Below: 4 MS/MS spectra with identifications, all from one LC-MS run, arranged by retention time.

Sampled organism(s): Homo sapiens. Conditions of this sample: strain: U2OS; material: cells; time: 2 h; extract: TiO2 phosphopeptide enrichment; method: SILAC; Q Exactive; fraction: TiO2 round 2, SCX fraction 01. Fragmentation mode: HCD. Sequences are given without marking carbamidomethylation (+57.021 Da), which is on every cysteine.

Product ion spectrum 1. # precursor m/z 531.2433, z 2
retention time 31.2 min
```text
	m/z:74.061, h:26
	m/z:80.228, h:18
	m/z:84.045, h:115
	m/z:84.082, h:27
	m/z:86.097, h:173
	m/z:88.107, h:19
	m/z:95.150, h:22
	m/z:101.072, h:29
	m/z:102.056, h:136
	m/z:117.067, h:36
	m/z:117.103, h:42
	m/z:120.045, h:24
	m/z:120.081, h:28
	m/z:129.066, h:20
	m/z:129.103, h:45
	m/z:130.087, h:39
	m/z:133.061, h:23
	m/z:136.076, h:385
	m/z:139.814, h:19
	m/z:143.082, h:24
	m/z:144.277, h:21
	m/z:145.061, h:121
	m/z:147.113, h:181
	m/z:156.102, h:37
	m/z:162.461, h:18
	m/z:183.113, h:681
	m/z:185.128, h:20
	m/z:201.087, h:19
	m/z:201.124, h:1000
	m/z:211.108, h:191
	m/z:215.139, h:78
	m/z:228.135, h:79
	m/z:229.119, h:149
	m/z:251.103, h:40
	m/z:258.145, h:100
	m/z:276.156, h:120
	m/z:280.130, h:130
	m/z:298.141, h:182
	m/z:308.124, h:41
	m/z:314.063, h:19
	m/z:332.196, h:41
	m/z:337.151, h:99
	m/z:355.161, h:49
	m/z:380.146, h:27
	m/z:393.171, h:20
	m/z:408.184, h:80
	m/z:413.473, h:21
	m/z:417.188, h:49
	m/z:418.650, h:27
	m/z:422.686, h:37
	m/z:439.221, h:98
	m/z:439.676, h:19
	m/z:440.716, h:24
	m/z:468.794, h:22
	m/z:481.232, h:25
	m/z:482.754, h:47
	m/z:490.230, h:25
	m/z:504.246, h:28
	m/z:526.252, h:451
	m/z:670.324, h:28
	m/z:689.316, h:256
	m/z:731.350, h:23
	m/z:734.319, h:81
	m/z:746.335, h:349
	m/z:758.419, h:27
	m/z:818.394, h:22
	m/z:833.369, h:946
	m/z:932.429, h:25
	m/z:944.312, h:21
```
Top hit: EVSGYSYEK, probability 0.99
Modifications: none
Explained intensity: 70%
Backbone bonds with an ion: 8 of 8
Residues whose order the peaks leave open: none
Identified fragments:
84.045,imm. E-H2O
84.082,imm. K-NH3
102.056,a1
117.067,internal SG-CO
129.103,y1-H2O
130.087,y1-NH3
136.076,imm. Y
145.061,internal SG
147.113,y1
201.124,a2
211.108,b2-H2O
229.119,b2
251.103,internal YS
258.145,y2-H2O
276.156,y2
298.141,b3-H2O
308.124,internal SGY
355.161,b4-H2O
380.146,internal SYE
408.184,y7-H2O²⁺
417.188,y7²⁺
439.221,y3
526.252,y4
689.316,y5
746.335,y6
833.369,y7
932.429,y8

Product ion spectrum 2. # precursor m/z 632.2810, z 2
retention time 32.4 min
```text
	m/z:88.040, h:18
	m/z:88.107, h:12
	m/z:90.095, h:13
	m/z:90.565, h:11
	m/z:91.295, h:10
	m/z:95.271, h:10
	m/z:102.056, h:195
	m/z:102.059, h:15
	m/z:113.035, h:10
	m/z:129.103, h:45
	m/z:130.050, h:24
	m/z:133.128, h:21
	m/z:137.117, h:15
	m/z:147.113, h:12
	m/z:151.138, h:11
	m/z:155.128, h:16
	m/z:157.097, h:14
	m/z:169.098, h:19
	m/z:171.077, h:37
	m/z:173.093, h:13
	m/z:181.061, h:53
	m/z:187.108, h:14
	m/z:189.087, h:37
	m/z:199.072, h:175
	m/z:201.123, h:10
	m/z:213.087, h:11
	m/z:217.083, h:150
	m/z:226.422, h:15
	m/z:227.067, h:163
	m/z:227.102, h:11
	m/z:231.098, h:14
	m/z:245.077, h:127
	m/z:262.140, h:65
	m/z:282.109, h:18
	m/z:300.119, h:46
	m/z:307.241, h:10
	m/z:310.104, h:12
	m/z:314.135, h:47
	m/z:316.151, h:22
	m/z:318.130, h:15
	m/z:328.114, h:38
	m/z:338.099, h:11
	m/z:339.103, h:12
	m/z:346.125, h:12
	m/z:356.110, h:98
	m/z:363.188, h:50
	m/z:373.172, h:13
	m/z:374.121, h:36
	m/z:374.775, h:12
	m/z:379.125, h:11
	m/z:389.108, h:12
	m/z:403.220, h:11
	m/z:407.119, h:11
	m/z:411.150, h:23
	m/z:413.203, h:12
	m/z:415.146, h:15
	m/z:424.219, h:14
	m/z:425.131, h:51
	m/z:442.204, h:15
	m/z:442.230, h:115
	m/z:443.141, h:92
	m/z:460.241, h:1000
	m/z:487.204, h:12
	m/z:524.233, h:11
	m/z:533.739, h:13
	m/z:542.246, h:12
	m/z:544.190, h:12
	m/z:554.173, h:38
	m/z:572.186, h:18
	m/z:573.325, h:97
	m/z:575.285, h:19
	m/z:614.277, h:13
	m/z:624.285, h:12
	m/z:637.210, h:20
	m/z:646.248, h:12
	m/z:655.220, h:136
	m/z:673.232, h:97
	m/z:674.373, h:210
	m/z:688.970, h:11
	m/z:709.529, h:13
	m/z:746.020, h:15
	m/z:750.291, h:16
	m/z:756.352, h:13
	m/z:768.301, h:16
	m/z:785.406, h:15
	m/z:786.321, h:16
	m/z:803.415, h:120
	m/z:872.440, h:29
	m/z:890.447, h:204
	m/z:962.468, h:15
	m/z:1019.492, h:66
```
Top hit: EDESETIPTDK, probability 0.99
Modifications: none
Explained intensity: 71%
Backbone bonds with an ion: 9 of 10
Residues whose order the peaks leave open: E1-D2
Identified fragments:
88.040,imm. D
102.056,a1
129.103,y1-H2O
147.113,y1
213.087,internal ET-H2O
217.083,a2
227.067,b2-H2O
231.098,internal ET
245.077,b2
262.140,y2
300.119,internal SET-H2O
314.135,internal PTD
318.130,internal SET
346.125,a3
356.110,b3-H2O
363.188,y3
374.121,b3
442.230,y4-H2O
443.141,b4-H2O
460.241,y4
572.186,b5-H2O
573.325,y5
673.232,b6-H2O
674.373,y6
785.406,y7-H2O
786.321,b7-H2O
803.415,y7
872.440,y8-H2O
890.447,y8
1019.492,y9

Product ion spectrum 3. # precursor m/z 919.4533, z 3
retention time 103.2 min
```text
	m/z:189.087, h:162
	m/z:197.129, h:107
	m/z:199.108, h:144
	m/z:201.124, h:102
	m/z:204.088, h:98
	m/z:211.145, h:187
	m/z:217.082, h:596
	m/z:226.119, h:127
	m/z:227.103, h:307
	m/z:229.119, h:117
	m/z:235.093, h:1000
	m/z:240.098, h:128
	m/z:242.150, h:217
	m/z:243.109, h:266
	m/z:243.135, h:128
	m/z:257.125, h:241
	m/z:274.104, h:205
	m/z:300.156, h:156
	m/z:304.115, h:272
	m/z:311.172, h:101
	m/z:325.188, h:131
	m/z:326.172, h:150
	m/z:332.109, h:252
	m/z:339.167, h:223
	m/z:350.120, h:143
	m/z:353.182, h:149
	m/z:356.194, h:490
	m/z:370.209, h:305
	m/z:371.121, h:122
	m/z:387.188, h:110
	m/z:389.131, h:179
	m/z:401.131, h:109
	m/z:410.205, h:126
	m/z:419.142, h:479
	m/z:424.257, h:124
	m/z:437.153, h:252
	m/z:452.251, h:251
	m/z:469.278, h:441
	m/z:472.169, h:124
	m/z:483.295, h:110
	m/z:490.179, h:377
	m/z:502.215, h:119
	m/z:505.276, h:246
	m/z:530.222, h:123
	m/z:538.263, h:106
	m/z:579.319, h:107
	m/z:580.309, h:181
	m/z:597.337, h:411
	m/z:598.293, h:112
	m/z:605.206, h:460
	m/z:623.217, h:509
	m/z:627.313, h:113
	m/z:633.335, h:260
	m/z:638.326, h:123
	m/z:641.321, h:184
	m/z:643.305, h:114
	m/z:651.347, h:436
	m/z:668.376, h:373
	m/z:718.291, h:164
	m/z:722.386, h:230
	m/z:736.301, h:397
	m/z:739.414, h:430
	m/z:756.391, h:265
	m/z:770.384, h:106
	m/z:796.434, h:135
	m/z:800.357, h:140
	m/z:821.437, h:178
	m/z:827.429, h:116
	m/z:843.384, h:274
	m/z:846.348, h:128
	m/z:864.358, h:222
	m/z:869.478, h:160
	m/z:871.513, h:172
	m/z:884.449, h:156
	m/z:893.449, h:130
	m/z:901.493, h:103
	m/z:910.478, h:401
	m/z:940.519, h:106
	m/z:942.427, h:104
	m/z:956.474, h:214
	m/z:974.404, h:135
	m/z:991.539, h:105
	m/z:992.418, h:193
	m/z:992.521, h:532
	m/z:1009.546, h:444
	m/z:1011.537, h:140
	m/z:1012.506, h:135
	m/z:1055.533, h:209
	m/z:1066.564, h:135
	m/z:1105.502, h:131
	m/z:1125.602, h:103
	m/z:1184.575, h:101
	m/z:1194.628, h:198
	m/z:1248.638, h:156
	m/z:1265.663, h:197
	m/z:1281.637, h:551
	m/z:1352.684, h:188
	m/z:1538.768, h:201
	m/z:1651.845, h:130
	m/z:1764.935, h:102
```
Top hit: QNLLQAAGNVGQASGELLQQIGESDTD, probability 0.99
Modifications: none
Explained intensity: 63%
Backbone bonds with an ion: 22 of 26
Residues whose order the peaks leave open: Q1-N2, G15-E16, G22-E23, T26-D27
Identified fragments:
217.082,y2-H2O
235.093,y2
242.150,internal LQ
243.109,b2
243.135,internal EL
257.125,internal QQ
274.104,internal SGE
300.156,internal GEL
304.115,internal SDT
332.109,y3-H2O
339.167,b3-NH3
350.120,y3
356.194,b3
370.209,internal LQQ
387.188,internal SGEL
389.131,internal GESD
419.142,y4-H2O
437.153,y4
452.251,b4-NH3
469.278,b4
483.295,internal LLQQ
580.309,b5-NH3
597.337,b5
605.206,y6-H2O
623.217,y6
651.347,b6-NH3
668.376,b6
718.291,y7-H2O
722.386,b7-NH3
736.301,y7
739.414,b7
796.434,b8
846.348,y8-H2O
864.358,y8
893.449,b9-NH3
910.478,b9
974.404,y9-H2O
991.539,b10-H2O
992.418,y9
992.521,b10-NH3
1009.546,b10
1066.564,b11
1105.502,y10
1194.628,b12
1248.638,b13-NH3
1265.663,b13
1352.684,b14
1538.768,b16
1651.845,b17
1764.935,b18

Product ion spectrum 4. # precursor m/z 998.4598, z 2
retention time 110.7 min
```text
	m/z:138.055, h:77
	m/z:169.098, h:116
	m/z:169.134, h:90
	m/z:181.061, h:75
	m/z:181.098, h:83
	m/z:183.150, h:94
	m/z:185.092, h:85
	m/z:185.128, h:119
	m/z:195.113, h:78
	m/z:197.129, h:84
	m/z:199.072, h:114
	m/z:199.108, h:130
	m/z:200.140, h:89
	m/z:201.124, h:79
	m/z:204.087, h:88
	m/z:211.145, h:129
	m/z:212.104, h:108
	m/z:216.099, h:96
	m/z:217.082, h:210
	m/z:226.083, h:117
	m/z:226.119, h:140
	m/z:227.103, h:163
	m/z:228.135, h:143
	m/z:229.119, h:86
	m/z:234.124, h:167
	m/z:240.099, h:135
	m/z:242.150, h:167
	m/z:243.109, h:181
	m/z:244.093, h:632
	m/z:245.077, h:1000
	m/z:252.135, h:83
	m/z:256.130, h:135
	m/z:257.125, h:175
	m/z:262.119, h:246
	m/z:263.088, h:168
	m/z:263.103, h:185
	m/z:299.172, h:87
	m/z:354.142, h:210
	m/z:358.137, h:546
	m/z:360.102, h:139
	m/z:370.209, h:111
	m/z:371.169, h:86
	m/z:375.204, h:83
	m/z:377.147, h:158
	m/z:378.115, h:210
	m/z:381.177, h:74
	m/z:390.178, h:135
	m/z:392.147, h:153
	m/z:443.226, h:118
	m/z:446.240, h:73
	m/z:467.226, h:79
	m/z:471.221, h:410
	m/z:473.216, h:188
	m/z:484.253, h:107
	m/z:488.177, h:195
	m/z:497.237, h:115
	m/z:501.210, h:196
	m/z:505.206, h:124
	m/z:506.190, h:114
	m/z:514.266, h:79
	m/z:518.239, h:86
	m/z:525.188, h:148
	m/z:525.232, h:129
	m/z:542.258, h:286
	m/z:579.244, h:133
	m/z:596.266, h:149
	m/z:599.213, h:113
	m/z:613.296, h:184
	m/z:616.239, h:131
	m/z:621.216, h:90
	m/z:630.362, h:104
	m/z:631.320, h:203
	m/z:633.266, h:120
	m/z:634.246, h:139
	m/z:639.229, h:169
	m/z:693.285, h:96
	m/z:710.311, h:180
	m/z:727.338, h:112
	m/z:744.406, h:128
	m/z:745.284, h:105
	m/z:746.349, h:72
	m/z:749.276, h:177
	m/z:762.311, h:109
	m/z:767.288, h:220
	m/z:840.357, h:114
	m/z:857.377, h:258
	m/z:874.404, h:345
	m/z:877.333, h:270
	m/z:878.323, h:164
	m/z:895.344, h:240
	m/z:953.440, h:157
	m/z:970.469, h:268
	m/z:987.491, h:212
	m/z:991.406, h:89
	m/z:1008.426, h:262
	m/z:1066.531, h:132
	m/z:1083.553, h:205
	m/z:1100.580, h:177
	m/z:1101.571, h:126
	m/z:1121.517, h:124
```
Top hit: NENLAANFLLQQNFDED as its M+1 isotope, probability 0.90
Modifications: none
Explained intensity: 67%
Backbone bonds with an ion: 14 of 16
Residues whose order the peaks leave open: N1-E2, E16-D17
Identified fragments:
185.128,internal LA
200.140,internal NL-CO
216.099,a2
226.083,b2-H2O
228.135,internal NL
234.124,internal NF-CO
242.150,internal LQ
243.109,internal QN
244.093,b2
245.077,y2-H2O
257.125,internal QQ
262.119,internal NF
263.088,y2
263.103,internal FD
299.172,internal NLA
358.137,b3
360.102,y3-H2O
370.209,internal LQQ
371.169,internal QQN
375.204,internal NFL
377.147,internal NFD
378.115,y3
390.178,internal QNF
392.147,internal FDE
443.226,a4
446.240,internal ANFL
471.221,b4
484.253,internal LQQN
505.206,internal QNFD
506.190,internal NFDE
514.266,a5
518.239,internal QQNF
525.188,y4
525.232,b5-NH3
542.258,b5
596.266,b6-NH3
613.296,b6
621.216,y5-H2O
639.229,y5
710.311,b7-NH3
727.338,b7
749.276,y6-H2O
767.288,y6
857.377,b8-NH3
874.404,b8
877.333,y7-H2O
878.323,y7-NH3
895.344,y7
970.469,b9-NH3
987.491,b9
991.406,y8-NH3
1008.426,y8
1083.553,b10-NH3
1100.580,b10
1121.517,y9